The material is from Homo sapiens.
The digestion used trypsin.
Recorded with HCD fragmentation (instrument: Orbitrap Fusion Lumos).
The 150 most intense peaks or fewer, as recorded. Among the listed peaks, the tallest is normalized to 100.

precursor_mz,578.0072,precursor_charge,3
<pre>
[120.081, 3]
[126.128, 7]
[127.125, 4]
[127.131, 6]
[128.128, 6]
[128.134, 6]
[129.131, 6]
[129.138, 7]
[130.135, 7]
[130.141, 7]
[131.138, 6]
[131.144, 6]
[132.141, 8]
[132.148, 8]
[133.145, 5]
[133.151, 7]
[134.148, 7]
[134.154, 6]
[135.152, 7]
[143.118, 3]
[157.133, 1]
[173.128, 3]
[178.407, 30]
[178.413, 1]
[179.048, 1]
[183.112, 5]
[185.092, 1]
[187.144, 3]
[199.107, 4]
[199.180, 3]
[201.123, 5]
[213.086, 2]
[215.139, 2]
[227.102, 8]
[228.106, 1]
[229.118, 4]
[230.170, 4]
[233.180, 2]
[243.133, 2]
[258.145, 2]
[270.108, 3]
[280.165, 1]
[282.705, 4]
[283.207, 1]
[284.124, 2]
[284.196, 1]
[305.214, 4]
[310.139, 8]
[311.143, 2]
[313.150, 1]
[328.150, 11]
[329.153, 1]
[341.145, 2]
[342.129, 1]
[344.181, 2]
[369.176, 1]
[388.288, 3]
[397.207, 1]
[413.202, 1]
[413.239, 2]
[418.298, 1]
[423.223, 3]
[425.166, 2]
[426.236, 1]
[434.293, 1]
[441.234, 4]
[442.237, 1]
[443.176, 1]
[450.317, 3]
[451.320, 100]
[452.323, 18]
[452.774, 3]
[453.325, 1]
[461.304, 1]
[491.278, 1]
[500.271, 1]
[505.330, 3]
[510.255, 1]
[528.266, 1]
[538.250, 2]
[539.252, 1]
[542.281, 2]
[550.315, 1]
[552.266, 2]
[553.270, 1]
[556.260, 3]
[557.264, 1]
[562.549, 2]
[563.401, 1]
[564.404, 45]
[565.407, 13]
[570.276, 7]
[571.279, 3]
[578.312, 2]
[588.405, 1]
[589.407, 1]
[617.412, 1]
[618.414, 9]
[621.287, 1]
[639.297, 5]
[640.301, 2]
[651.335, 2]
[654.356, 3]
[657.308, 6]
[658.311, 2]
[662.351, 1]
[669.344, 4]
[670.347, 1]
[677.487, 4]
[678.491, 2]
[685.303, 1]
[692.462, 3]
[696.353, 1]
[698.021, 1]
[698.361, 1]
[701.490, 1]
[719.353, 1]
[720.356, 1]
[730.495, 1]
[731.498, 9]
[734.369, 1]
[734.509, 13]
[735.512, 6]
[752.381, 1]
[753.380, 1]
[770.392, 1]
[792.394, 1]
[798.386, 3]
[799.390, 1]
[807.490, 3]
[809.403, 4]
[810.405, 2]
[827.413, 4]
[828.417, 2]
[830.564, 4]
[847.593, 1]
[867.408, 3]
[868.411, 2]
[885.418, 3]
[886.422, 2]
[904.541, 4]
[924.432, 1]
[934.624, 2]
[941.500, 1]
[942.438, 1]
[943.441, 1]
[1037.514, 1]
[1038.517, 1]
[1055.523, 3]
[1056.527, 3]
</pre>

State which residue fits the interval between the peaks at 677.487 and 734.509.
A residue mass of 57.021, that of glycine (G), matches the observed gap of 57.022.

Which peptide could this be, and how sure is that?
LDPETLESLGLIK[TMTpro]
Chance of being right: 0.99
Other possibilities: nothing close

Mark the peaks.
126.128	reporter
127.125	reporter
127.131	reporter
128.128	reporter
128.134	reporter
129.131	reporter
129.138	reporter
130.135	reporter
130.141	reporter
131.138	reporter
131.144	reporter
132.141	reporter
132.148	reporter
133.145	reporter
133.151	reporter
134.148	reporter
134.154	reporter
135.152	reporter
185.092	DP-CO internal
187.144	TL-CO internal
199.107	PE-CO internal
201.123	a2
213.086	DP internal
215.139	TL internal
227.102	PE internal
228.106	PE internal M+1
229.118	b2
243.133	LE internal
258.145	SLG internal
282.705	y2^2
283.207	y2^2 M+1
284.196	LGL internal
305.214	intact tag
310.139	PET-H2O internal
311.143	PET-H2O internal M+1
328.150	PET internal
329.153	PET internal M+1
342.129	DPE internal
344.181	ETL internal
434.293	y1-NH3
441.234	PETL internal
442.237	PETL internal M+1
443.176	DPET internal
451.320	y1
452.323	y1 M+1
453.325	y1 M+2
528.266	a5
538.250	b5-H2O
539.252	b5-H2O M+1
556.260	b5
557.264	b5 M+1
564.404	y2
565.407	y2 M+1
570.276	PETLE internal
571.279	PETLE internal M+1
651.335	b6-H2O
657.308	PETLES internal
658.311	PETLES internal M+1
669.344	b6
670.347	b6 M+1
677.487	y3
678.491	y3 M+1
734.509	y4
735.512	y4 M+1
770.392	a7
798.386	b7
799.390	b7 M+1
830.564	y5-NH3
847.593	y5
867.408	b8-H2O
868.411	b8-H2O M+1
885.418	b8
886.422	b8 M+1
934.624	y6
1037.514	b10-H2O
1038.517	b10-H2O M+1
1055.523	b10
1056.527	b10 M+1

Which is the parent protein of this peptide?
THO complex subunit 2 (THOC2, Q8NI27), residues 127 to 139.

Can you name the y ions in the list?
y1, y2, y3, y4, y5 and y6.

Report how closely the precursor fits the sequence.
Calculation gives m/z 578.0070, hence an error of +0.4 ppm.